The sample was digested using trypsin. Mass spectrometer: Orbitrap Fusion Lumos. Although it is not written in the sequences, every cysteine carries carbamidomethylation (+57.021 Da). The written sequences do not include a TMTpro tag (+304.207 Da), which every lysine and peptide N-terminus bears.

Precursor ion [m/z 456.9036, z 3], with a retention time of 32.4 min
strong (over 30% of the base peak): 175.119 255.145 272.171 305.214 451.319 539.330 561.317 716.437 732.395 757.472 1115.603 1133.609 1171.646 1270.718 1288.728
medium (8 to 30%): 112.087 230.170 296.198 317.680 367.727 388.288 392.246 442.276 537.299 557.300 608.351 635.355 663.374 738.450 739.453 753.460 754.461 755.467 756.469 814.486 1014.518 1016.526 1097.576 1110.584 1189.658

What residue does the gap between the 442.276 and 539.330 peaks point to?
A gap of 97.054 fits proline (P), residue mass 97.053.

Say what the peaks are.
y1 +R at 175.119, y2 +P at 272.171, y4 +AV at 442.276, y5 +P at 539.330, b1 +S at 392.246, b3 +RD at 663.374, y2-NH3 at 255.145, y6-H3PO4 at 608.351, b4-H3PO4 at 732.395, imm(R-NH3) at 112.087, intact tag at 305.214

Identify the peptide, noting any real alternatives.
SRDS[Phospho]PAVPR (99%)

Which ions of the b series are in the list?
b1 and b3.